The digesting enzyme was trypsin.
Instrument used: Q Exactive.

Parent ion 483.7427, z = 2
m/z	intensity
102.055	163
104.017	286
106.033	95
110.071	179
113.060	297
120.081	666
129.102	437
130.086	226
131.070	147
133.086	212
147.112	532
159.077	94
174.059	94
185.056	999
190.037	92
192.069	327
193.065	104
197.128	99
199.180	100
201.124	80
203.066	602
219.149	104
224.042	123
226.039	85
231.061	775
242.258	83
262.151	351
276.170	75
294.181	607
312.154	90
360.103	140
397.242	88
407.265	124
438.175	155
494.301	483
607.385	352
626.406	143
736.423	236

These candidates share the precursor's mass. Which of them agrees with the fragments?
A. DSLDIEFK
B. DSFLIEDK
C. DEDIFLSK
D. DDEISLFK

Answer: D
Counting the matched b and y ions gives 3 for A, 2 for B, 4 for C and 8 for D.

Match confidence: very high
Peak labels: 147.11 (y1); 294.18 (y2); 407.27 (y3); 494.30 (y4); 607.39 (y5); 736.42 (y6); 231.06 (b2); 360.10 (b3); 129.10 (y1-18); 130.09 (y1-17); 276.17 (y2-18); 203.07 (a2); 201.12 (IS internal); 102.06 (imm. E); 120.08 (imm. F)